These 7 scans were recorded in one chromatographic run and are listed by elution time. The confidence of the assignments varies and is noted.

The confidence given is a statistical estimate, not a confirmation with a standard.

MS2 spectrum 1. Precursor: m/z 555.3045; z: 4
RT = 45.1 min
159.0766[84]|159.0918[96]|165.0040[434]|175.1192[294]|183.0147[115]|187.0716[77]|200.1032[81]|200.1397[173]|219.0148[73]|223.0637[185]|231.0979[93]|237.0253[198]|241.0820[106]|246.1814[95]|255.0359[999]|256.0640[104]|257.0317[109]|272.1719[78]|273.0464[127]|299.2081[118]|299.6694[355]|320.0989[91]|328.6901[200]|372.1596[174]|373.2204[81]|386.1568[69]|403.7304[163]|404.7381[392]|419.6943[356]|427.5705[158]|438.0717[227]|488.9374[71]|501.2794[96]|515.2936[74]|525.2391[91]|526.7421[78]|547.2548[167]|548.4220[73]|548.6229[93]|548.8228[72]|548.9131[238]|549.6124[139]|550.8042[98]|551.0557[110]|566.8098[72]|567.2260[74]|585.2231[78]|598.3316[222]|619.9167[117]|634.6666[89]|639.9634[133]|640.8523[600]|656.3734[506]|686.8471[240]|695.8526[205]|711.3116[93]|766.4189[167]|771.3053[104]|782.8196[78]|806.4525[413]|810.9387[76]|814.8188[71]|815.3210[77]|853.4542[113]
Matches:
* AKVPAQANGTPTTKSPAPGAPTR [probable]
PTMs: none
Elemental formula: C95H160N30O31
Taxon: Homo sapiens
Explained peaks:
159.0766[84] [unassigned]|159.0918[96] [unassigned]|165.0040[434] [unassigned]|175.1192[294] [y(1)]|183.0147[115] [unassigned]|187.0716[77] [unassigned]|200.1032[81] [unassigned]|200.1397[173] [b(2)]|219.0148[73] [unassigned]|223.0637[185] [unassigned]|231.0979[93] [unassigned]|237.0253[198] [unassigned]|241.0820[106] [unassigned]|246.1814[95] [unassigned]|255.0359[999] [unassigned]|256.0640[104] [unassigned]|257.0317[109] [unassigned]|272.1719[78] [unassigned]|273.0464[127] [unassigned]|299.2081[118] [b(3)]|299.6694[355] [y(6)++]|320.0989[91] [unassigned]|328.6901[200] [unassigned]|372.1596[174] [unassigned]|373.2204[81] [y(3)]|386.1568[69] [unassigned]|403.7304[163] [unassigned]|404.7381[392] [unassigned]|419.6943[356] [unassigned]|427.5705[158] [y(13)+++]|438.0717[227] [unassigned]|488.9374[71] [unassigned]|501.2794[96] [y(5)]|515.2936[74] [unassigned]|525.2391[91] [unassigned]|526.7421[78] [unassigned]|547.2548[167] [unassigned]|548.4220[73] [unassigned]|548.6229[93] [unassigned]|548.8228[72] [unassigned]|548.9131[238] [unassigned]|549.6124[139] [unassigned]|550.8042[98] [precursor-H2O++++]|551.0557[110] [precursor-H2O++++ isotope]|566.8098[72] [unassigned]|567.2260[74] [unassigned]|585.2231[78] [unassigned]|598.3316[222] [y(6)]|619.9167[117] [unassigned]|634.6666[89] [unassigned]|639.9634[133] [unassigned]|640.8523[600] [y(13)++]|656.3734[506] [unassigned]|686.8471[240] [unassigned]|695.8526[205] [unassigned]|711.3116[93] [unassigned]|766.4189[167] [y(8)]|771.3053[104] [unassigned]|782.8196[78] [unassigned]|806.4525[413] [unassigned]|810.9387[76] [b(17)++]|814.8188[71] [unassigned]|815.3210[77] [unassigned]|853.4542[113] [y(9)]

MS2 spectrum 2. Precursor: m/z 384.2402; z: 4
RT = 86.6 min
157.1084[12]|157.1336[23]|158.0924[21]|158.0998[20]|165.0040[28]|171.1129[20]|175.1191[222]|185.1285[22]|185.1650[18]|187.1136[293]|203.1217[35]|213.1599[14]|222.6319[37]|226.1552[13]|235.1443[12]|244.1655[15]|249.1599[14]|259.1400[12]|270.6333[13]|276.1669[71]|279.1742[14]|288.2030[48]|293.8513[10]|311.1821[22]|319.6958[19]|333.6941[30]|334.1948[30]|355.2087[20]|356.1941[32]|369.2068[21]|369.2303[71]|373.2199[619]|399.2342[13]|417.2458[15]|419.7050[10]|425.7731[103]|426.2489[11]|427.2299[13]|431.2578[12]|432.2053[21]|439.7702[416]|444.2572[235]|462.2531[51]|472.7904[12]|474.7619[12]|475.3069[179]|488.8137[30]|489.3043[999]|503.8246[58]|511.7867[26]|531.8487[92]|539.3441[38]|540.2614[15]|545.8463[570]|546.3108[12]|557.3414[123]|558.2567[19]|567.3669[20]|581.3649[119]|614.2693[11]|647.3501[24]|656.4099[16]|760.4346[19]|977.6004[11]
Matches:
* RGRAPQVLVLAPTR [confident]
PTMs: none
Elemental formula: C67H120N24O17
Taxon: Homo sapiens
Explained peaks:
157.1084[12] [y(1)-H2O]|157.1336[23] [int LA-CO]|158.0924[21] [y(1)-NH3]|158.0998[20] [unassigned]|165.0040[28] [unassigned]|171.1129[20] [unassigned]|175.1191[222] [y(1)]|185.1285[22] [int LA]|185.1650[18] [int VL-CO]|187.1136[293] [y(3)++]|203.1217[35] [unassigned]|213.1599[14] [int VL]|222.6319[37] [y(4)++]|226.1552[13] [unassigned]|235.1443[12] [unassigned]|244.1655[15] [unassigned]|249.1599[14] [unassigned]|259.1400[12] [y(2)-NH3]|270.6333[13] [unassigned]|276.1669[71] [y(2)]|279.1742[14] [y(5)++]|288.2030[48] [unassigned]|293.8513[10] [unassigned]|311.1821[22] [unassigned]|319.6958[19] [unassigned]|333.6941[30] [b(6)++]|334.1948[30] [unassigned]|355.2087[20] [y(3)-H2O]|356.1941[32] [y(3)-NH3]|369.2068[21] [unassigned]|369.2303[71] [unassigned]|373.2199[619] [y(3)]|399.2342[13] [unassigned]|417.2458[15] [unassigned]|419.7050[10] [unassigned]|425.7731[103] [unassigned]|426.2489[11] [y(4)-H2O]|427.2299[13] [y(4)-NH3]|431.2578[12] [b(8)-NH3++]|432.2053[21] [unassigned]|439.7702[416] [b(8)++]|444.2572[235] [y(4)]|462.2531[51] [unassigned]|472.7904[12] [unassigned]|474.7619[12] [unassigned]|475.3069[179] [unassigned]|488.8137[30] [unassigned]|489.3043[999] [b(9)++]|503.8246[58] [unassigned]|511.7867[26] [unassigned]|531.8487[92] [unassigned]|539.3441[38] [unassigned]|540.2614[15] [unassigned]|545.8463[570] [b(10)++]|546.3108[12] [unassigned]|557.3414[123] [y(5)]|558.2567[19] [unassigned]|567.3669[20] [unassigned]|581.3649[119] [b(11)++]|614.2693[11] [unassigned]|647.3501[24] [unassigned]|656.4099[16] [y(6)]|760.4346[19] [unassigned]|977.6004[11] [b(9)]

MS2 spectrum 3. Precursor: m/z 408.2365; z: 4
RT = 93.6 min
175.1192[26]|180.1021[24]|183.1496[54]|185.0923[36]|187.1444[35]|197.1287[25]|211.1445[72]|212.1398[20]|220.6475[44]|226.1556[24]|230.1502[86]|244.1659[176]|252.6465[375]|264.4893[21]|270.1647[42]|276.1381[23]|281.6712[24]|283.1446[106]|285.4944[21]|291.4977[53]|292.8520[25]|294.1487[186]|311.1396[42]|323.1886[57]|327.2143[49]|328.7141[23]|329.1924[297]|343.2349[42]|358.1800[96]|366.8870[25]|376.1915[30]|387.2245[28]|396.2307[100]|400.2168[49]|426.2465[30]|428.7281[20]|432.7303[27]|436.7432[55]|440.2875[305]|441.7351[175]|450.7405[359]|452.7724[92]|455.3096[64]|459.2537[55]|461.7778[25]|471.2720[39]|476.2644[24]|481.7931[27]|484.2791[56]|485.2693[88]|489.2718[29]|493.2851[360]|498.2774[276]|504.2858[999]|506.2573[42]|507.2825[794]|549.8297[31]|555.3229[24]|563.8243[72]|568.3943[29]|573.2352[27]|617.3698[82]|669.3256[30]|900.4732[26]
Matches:
* RGLKPSC(+57.02)TIIPLM(+15.99)K [confident]
PTMs: carbamidomethylation on C7 and oxidation on M13
Elemental formula: C71H128N20O19S2
Taxon: Homo sapiens
Explained peaks:
175.1192[26] [unassigned]|180.1021[24] [unassigned]|183.1496[54] [int IP-CO]|185.0923[36] [int PS]|187.1444[35] [unassigned]|197.1287[25] [unassigned]|211.1445[72] [int IP]|212.1398[20] [unassigned]|220.6475[44] [y(4)-CH4SO++]|226.1556[24] [int KP]|230.1502[86] [y(2)-CH4SO]|244.1659[176] [unassigned]|252.6465[375] [y(4)++]|264.4893[21] [unassigned]|270.1647[42] [unassigned]|276.1381[23] [y(2)-H2O]|281.6712[24] [unassigned]|283.1446[106] [unassigned]|285.4944[21] [unassigned]|291.4977[53] [unassigned]|292.8520[25] [unassigned]|294.1487[186] [y(2)]|311.1396[42] [unassigned]|323.1886[57] [unassigned]|327.2143[49] [b(3)]|328.7141[23] [unassigned]|329.1924[297] [unassigned]|343.2349[42] [y(3)-CH4SO]|358.1800[96] [int PLM(+15.99)]|366.8870[25] [unassigned]|376.1915[30] [unassigned]|387.2245[28] [unassigned]|396.2307[100] [unassigned]|400.2168[49] [b(7)++]|426.2465[30] [unassigned]|428.7281[20] [unassigned]|432.7303[27] [unassigned]|436.7432[55] [unassigned]|440.2875[305] [y(4)-CH4SO]|441.7351[175] [b(8)-H2O++]|450.7405[359] [b(8)++]|452.7724[92] [unassigned]|455.3096[64] [b(4)]|459.2537[55] [unassigned]|461.7778[25] [unassigned]|471.2720[39] [unassigned]|476.2644[24] [unassigned]|481.7931[27] [unassigned]|484.2791[56] [unassigned]|485.2693[88] [unassigned]|489.2718[29] [unassigned]|493.2851[360] [unassigned]|498.2774[276] [b(9)-H2O++]|504.2858[999] [y(4)]|506.2573[42] [unassigned]|507.2825[794] [b(9)++]|549.8297[31] [unassigned]|555.3229[24] [unassigned]|563.8243[72] [b(10)++]|568.3943[29] [unassigned]|573.2352[27] [unassigned]|617.3698[82] [y(5)]|669.3256[30] [unassigned]|900.4732[26] [b(8)]

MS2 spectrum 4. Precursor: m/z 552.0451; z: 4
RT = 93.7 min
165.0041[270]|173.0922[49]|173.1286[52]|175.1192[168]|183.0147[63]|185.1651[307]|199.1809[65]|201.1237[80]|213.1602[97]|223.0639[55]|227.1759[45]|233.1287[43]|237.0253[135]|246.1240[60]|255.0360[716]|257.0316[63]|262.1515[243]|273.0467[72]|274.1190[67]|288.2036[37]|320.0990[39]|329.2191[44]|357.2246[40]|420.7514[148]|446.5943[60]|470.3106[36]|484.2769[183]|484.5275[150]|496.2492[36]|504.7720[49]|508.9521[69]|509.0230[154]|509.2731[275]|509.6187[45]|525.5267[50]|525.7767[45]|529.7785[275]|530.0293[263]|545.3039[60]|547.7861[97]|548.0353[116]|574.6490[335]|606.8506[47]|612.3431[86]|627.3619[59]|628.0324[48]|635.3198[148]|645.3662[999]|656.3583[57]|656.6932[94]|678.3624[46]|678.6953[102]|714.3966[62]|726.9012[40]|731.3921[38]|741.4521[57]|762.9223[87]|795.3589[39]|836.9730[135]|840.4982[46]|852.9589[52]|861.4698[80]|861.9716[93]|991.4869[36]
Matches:
* ATPYTFPGGTGQIINKNNRR [possible]
Explained peaks:
165.0041[270] [unassigned]|173.0922[49] [b(2)]|173.1286[52] [unassigned]|175.1192[168] [y(1)]|183.0147[63] [unassigned]|185.1651[307] [unassigned]|199.1809[65] [unassigned]|201.1237[80] [unassigned]|213.1602[97] [unassigned]|223.0639[55] [unassigned]|227.1759[45] [unassigned]|233.1287[43] [unassigned]|237.0253[135] [unassigned]|246.1240[60] [unassigned]|255.0360[716] [unassigned]|257.0316[63] [unassigned]|262.1515[243] [unassigned]|273.0467[72] [unassigned]|274.1190[67] [unassigned]|288.2036[37] [unassigned]|320.0990[39] [unassigned]|329.2191[44] [unassigned]|357.2246[40] [unassigned]|420.7514[148] [unassigned]|446.5943[60] [unassigned]|470.3106[36] [unassigned]|484.2769[183] [unassigned]|484.5275[150] [unassigned]|496.2492[36] [unassigned]|504.7720[49] [unassigned]|508.9521[69] [y(14)+++]|509.0230[154] [y(18)++++]|509.2731[275] [y(18)++++ isotope]|509.6187[45] [unassigned]|525.5267[50] [unassigned]|525.7767[45] [unassigned]|529.7785[275] [unassigned]|530.0293[263] [unassigned]|545.3039[60] [unassigned]|547.7861[97] [precursor-NH3++++]|548.0353[116] [precursor-NH3++++ isotope]|574.6490[335] [unassigned]|606.8506[47] [y(10)++]|612.3431[86] [unassigned]|627.3619[59] [unassigned]|628.0324[48] [unassigned]|635.3198[148] [unassigned]|645.3662[999] [unassigned]|656.3583[57] [unassigned]|656.6932[94] [unassigned]|678.3624[46] [y(18)+++]|678.6953[102] [y(18)+++ isotope]|714.3966[62] [y(13)++]|726.9012[40] [unassigned]|731.3921[38] [unassigned]|741.4521[57] [unassigned]|762.9223[87] [y(14)++]|795.3589[39] [unassigned]|836.9730[135] [unassigned]|840.4982[46] [unassigned]|852.9589[52] [unassigned]|861.4698[80] [unassigned]|861.9716[93] [unassigned]|991.4869[36] [unassigned]

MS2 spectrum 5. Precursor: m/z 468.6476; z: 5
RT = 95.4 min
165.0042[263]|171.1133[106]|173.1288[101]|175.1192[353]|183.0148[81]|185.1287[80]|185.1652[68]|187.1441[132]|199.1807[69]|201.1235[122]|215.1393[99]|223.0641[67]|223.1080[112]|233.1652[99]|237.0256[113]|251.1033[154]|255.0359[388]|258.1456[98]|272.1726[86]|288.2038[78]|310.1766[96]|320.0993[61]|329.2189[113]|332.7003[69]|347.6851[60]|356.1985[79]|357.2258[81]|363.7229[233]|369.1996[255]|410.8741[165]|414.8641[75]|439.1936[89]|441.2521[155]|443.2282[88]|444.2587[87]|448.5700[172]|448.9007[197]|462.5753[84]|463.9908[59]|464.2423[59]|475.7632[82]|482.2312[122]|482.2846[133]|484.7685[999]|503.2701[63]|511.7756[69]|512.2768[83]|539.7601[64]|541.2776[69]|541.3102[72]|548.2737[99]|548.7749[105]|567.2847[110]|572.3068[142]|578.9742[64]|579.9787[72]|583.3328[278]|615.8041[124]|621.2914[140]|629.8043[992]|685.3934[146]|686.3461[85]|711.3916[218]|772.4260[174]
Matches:
* KC(+57.02)ENKHIANYISGIQTIGHR [probable]
PTMs: carbamidomethylation on C2
Elemental formula: C100H163N33O30S
Taxon: Homo sapiens
Explained peaks:
165.0042[263] [unassigned]|171.1133[106] [int GI]|173.1288[101] [int IS-CO]|175.1192[353] [y(1)]|183.0148[81] [unassigned]|185.1287[80] [int IA]|185.1652[68] [unassigned]|187.1441[132] [int TI-CO]|199.1807[69] [unassigned]|201.1235[122] [int IS]|215.1393[99] [int TI]|223.0641[67] [unassigned]|223.1080[112] [unassigned]|233.1652[99] [unassigned]|237.0256[113] [unassigned]|251.1033[154] [unassigned]|255.0359[388] [unassigned]|258.1456[98] [int ISG]|272.1726[86] [unassigned]|288.2038[78] [unassigned]|310.1766[96] [unassigned]|320.0993[61] [unassigned]|329.2189[113] [unassigned]|332.7003[69] [unassigned]|347.6851[60] [y(6)-NH3++]|356.1985[79] [y(6)++]|357.2258[81] [unassigned]|363.7229[233] [unassigned]|369.1996[255] [y(3)]|410.8741[165] [unassigned]|414.8641[75] [unassigned]|439.1936[89] [unassigned]|441.2521[155] [y(8)++]|443.2282[88] [unassigned]|444.2587[87] [unassigned]|448.5700[172] [unassigned]|448.9007[197] [unassigned]|462.5753[84] [unassigned]|463.9908[59] [unassigned]|464.2423[59] [unassigned]|475.7632[82] [y(9)-H2O++]|482.2312[122] [unassigned]|482.2846[133] [y(4)]|484.7685[999] [y(9)++]|503.2701[63] [unassigned]|511.7756[69] [unassigned]|512.2768[83] [unassigned]|539.7601[64] [b(9)-NH3++]|541.2776[69] [unassigned]|541.3102[72] [y(10)++]|548.2737[99] [b(9)++]|548.7749[105] [b(9)++ isotope]|567.2847[110] [unassigned]|572.3068[142] [unassigned]|578.9742[64] [unassigned]|579.9787[72] [unassigned]|583.3328[278] [y(5)]|615.8041[124] [unassigned]|621.2914[140] [b(10)-NH3++]|629.8043[992] [b(10)++]|685.3934[146] [unassigned]|686.3461[85] [b(11)++]|711.3916[218] [y(6)]|772.4260[174] [unassigned]

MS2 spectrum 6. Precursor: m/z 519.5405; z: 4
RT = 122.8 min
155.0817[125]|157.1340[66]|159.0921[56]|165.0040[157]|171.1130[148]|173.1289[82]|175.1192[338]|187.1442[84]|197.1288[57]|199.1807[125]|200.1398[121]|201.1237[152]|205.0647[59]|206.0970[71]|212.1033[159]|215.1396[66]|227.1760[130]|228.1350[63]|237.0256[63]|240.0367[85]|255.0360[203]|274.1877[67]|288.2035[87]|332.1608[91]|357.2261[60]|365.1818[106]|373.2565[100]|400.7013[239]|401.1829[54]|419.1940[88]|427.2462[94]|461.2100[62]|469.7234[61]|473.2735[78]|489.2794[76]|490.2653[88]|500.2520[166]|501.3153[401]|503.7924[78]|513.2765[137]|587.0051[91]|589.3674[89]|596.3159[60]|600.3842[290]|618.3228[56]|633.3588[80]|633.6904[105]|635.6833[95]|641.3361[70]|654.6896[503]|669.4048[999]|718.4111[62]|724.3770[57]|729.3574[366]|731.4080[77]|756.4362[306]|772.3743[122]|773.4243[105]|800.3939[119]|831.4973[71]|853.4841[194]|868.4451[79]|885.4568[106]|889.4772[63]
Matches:
* IGM(+15.99)VIHQVEAKPSVYFIK [probable]
PTMs: oxidation on M3
Elemental formula: C97H155N23O25S
Taxon: Homo sapiens
Explained peaks:
155.0817[125] [unassigned]|157.1340[66] [unassigned]|159.0921[56] [unassigned]|165.0040[157] [unassigned]|171.1130[148] [b(2)]|173.1289[82] [unassigned]|175.1192[338] [unassigned]|187.1442[84] [unassigned]|197.1288[57] [unassigned]|199.1807[125] [unassigned]|200.1398[121] [unassigned]|201.1237[152] [unassigned]|205.0647[59] [unassigned]|206.0970[71] [unassigned]|212.1033[159] [unassigned]|215.1396[66] [unassigned]|227.1760[130] [unassigned]|228.1350[63] [unassigned]|237.0256[63] [unassigned]|240.0367[85] [unassigned]|255.0360[203] [unassigned]|274.1877[67] [unassigned]|288.2035[87] [unassigned]|332.1608[91] [unassigned]|357.2261[60] [unassigned]|365.1818[106] [unassigned]|373.2565[100] [unassigned]|400.7013[239] [unassigned]|401.1829[54] [unassigned]|419.1940[88] [unassigned]|427.2462[94] [y(7)++]|461.2100[62] [unassigned]|469.7234[61] [unassigned]|473.2735[78] [unassigned]|489.2794[76] [unassigned]|490.2653[88] [unassigned]|500.2520[166] [unassigned]|501.3153[401] [unassigned]|503.7924[78] [unassigned]|513.2765[137] [unassigned]|587.0051[91] [unassigned]|589.3674[89] [unassigned]|596.3159[60] [unassigned]|600.3842[290] [unassigned]|618.3228[56] [unassigned]|633.3588[80] [unassigned]|633.6904[105] [unassigned]|635.6833[95] [y(16)+++]|641.3361[70] [unassigned]|654.6896[503] [y(17)+++]|669.4048[999] [y(5)]|718.4111[62] [unassigned]|724.3770[57] [unassigned]|729.3574[366] [unassigned]|731.4080[77] [unassigned]|756.4362[306] [y(6)]|772.3743[122] [unassigned]|773.4243[105] [y(13)++]|800.3939[119] [unassigned]|831.4973[71] [unassigned]|853.4841[194] [y(7)]|868.4451[79] [unassigned]|885.4568[106] [unassigned]|889.4772[63] [unassigned]

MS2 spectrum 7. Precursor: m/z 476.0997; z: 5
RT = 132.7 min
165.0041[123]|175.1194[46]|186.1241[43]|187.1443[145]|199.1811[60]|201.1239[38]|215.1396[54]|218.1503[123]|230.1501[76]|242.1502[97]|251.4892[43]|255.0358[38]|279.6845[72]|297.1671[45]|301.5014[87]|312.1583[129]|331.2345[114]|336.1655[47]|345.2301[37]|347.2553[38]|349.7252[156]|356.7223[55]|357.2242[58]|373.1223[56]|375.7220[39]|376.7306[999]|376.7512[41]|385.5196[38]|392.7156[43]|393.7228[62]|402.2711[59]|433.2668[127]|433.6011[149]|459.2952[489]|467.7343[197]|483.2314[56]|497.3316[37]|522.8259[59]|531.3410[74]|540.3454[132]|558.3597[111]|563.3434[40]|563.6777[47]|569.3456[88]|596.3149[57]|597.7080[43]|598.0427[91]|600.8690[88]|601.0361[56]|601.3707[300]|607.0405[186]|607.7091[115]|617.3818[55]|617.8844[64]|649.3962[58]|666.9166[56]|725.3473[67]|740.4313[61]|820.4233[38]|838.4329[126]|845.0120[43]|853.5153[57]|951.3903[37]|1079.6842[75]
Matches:
* LKKPILLEGSPGVGKTSLVGALAK [probable]
PTMs: none
Elemental formula: C109H194N28O30
Taxon: Homo sapiens
Explained peaks:
165.0041[123] [unassigned]|175.1194[46] [unassigned]|186.1241[43] [unassigned]|187.1443[145] [unassigned]|199.1811[60] [unassigned]|201.1239[38] [y(2)-NH3]|215.1396[54] [unassigned]|218.1503[123] [y(2)]|230.1501[76] [y(5)++]|242.1502[97] [int GAL]|251.4892[43] [unassigned]|255.0358[38] [unassigned]|279.6845[72] [y(6)++]|297.1671[45] [unassigned]|301.5014[87] [unassigned]|312.1583[129] [unassigned]|331.2345[114] [y(3)]|336.1655[47] [unassigned]|345.2301[37] [unassigned]|347.2553[38] [b(6)++]|349.7252[156] [unassigned]|356.7223[55] [unassigned]|357.2242[58] [unassigned]|373.1223[56] [unassigned]|375.7220[39] [unassigned]|376.7306[999] [unassigned]|376.7512[41] [unassigned]|385.5196[38] [unassigned]|392.7156[43] [unassigned]|393.7228[62] [unassigned]|402.2711[59] [y(4)]|433.2668[127] [y(14)+++]|433.6011[149] [y(14)+++ isotope]|459.2952[489] [y(5)]|467.7343[197] [unassigned]|483.2314[56] [unassigned]|497.3316[37] [unassigned]|522.8259[59] [y(11)++]|531.3410[74] [b(10)-H2O++]|540.3454[132] [b(10)++]|558.3597[111] [y(6)]|563.3434[40] [unassigned]|563.6777[47] [unassigned]|569.3456[88] [b(17)+++]|596.3149[57] [unassigned]|597.7080[43] [unassigned]|598.0427[91] [unassigned]|600.8690[88] [y(13)++]|601.0361[56] [unassigned]|601.3707[300] [unassigned]|607.0405[186] [b(18)+++]|607.7091[115] [unassigned]|617.3818[55] [b(12)++]|617.8844[64] [b(12)++ isotope]|649.3962[58] [y(14)++]|666.9166[56] [b(13)++]|725.3473[67] [unassigned]|740.4313[61] [unassigned]|820.4233[38] [unassigned]|838.4329[126] [unassigned]|845.0120[43] [unassigned]|853.5153[57] [b(17)++]|951.3903[37] [unassigned]|1079.6842[75] [b(10)]

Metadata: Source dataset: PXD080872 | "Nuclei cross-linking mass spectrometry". The biological material was derived from Homo sapiens. Structural interactome profiling of the nuclear pore complex by cross-linking mass spectrometry on intact nuclei isolated from HEK293 cells. Nuclei were cross-linked with an enrichable cross-linker, and the cross-linked peptides were enriched and fractionated before LC-MS. Recorded for this sample: run type: fraction series; strain: HEK293; material: isolated nuclei; treatment: cross-linked with Azide-A-DSBSO; dose: 4 mM; extract: DBCO-enriched cross-linked peptides. Proteins were proteolysed with trypsin. Fragment spectra were generated by HCD and measured on Orbitrap Exploris 480.